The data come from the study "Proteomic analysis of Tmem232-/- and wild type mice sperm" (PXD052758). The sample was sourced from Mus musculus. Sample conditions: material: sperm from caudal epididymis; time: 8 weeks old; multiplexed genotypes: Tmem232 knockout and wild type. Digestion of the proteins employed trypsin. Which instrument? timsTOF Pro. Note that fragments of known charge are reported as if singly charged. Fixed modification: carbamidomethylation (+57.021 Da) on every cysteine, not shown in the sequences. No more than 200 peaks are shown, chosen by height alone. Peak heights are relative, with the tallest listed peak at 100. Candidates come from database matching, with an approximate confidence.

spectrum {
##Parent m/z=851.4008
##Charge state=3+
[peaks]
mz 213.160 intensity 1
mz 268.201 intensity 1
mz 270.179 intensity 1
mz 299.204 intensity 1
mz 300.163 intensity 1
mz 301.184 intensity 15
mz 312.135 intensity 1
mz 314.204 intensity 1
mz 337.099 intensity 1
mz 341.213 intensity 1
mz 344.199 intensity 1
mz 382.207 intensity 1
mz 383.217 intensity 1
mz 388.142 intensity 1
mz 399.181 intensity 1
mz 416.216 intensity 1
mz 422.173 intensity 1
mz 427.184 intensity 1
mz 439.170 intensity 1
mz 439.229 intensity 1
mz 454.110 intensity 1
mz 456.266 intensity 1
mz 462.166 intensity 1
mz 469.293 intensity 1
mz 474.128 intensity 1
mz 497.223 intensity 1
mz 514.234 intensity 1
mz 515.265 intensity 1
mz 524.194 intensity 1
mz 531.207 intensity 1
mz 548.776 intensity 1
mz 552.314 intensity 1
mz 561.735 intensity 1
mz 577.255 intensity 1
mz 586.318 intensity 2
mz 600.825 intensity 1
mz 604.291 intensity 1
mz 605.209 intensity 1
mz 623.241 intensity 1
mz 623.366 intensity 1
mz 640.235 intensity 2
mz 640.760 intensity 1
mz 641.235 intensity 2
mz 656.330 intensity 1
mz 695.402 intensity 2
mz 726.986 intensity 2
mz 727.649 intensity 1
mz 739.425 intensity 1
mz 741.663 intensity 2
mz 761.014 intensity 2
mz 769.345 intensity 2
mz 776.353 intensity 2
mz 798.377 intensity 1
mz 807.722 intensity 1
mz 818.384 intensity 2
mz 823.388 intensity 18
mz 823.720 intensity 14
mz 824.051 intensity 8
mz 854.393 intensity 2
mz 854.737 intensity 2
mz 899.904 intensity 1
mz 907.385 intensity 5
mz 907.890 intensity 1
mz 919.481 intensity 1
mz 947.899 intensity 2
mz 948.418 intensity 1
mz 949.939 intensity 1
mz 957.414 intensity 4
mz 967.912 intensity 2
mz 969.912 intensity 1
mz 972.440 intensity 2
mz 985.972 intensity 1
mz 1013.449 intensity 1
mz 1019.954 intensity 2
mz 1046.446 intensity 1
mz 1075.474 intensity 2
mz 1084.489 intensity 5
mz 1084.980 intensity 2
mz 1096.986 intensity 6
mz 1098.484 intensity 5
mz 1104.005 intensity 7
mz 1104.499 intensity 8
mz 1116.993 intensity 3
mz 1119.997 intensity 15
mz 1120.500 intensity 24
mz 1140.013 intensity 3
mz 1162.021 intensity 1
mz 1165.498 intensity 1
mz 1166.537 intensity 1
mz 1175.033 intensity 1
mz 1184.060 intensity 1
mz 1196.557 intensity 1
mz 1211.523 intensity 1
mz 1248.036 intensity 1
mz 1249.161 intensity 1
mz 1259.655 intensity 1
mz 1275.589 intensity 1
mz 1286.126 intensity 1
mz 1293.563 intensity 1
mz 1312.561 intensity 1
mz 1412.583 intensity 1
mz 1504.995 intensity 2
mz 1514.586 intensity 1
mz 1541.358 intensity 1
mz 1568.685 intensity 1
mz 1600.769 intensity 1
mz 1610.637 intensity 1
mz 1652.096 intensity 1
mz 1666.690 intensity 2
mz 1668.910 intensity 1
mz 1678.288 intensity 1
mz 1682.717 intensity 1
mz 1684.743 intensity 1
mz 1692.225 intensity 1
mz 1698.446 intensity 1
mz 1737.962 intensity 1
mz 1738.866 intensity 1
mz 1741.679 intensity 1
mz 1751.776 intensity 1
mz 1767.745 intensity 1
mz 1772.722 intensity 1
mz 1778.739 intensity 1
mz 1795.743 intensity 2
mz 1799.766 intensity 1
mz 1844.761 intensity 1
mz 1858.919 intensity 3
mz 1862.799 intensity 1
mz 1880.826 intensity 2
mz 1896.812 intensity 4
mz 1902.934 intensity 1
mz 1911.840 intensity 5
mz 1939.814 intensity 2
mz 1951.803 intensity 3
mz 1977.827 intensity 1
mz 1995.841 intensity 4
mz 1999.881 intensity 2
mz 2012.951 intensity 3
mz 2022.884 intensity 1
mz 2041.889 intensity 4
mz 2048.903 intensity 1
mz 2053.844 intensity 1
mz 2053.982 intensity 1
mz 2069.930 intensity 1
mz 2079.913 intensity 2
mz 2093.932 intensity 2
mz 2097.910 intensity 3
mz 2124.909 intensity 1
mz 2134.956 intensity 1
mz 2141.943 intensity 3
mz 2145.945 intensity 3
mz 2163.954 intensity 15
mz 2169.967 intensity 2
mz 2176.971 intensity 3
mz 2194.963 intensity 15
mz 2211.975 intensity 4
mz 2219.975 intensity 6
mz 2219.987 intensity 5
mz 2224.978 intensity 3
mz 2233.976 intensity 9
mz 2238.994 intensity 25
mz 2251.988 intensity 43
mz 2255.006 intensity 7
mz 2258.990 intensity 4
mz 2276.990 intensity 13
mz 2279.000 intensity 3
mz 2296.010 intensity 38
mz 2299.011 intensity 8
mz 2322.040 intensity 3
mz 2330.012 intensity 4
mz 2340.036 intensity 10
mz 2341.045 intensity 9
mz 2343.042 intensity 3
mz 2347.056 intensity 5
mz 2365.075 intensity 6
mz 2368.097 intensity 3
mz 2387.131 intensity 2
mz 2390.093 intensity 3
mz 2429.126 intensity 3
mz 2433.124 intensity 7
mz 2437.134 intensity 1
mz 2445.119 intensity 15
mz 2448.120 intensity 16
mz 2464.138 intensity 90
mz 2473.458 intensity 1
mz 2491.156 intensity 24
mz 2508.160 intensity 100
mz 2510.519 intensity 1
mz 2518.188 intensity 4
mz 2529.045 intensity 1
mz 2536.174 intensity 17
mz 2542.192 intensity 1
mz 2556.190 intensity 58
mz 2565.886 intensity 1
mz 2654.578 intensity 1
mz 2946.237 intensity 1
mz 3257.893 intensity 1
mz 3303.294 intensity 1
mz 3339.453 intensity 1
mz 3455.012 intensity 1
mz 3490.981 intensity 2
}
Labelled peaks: 301.184 (y3 +PGK), 416.216 (y4 +D), 586.318 (y6 +GL), 1412.583 (y13), 1568.685 (y14 +R), 1682.717 (y15 +N), 907.385 (y16 2+ +M), 2141.943 (y19 +TQV), 2238.994 (y20 +P), 1119.997 (y20 2+), 2340.036 (y21 +T), 213.160 (b2 +VL), 314.204 (b3 +T), 739.425 (b7), 2251.988 (b20), 1175.033 (b21 2+ +P), 399.181 (y4-NH3), 1795.743 (y16-H2O), 948.418 (y17-NH3 2+), 2022.884 (y18-H2O), 2124.909 (y19-NH3), 2322.040 (y21-H2O), 1162.021 (y21-NH3 2+), 2233.976 (b20-H2O), 1166.537 (b21-NH3 2+), 907.890 (y16 2+ 13C), 1120.500 (y20 2+ 13C), 2341.045 (y21 13C)
Likeliest peptide: VLTPTQVMNRP[Oxidation]SSISWDGLDPGK and a calcium ion in place of two protons (+37.947 Da), position not fixed by the fragments
Confidence in the match: 25%
Alternatives: VLTPTQVMNRPSSISW[Oxidation]DGLDPGK and a calcium ion in place of two protons (+37.947 Da), position not fixed by the fragments (10%); VLTPTQVM[Oxidation]NRPSSISWDGLDPGK and a calcium ion in place of two protons (+37.947 Da), position not fixed by the fragments (5%)
The fragments leave the site open.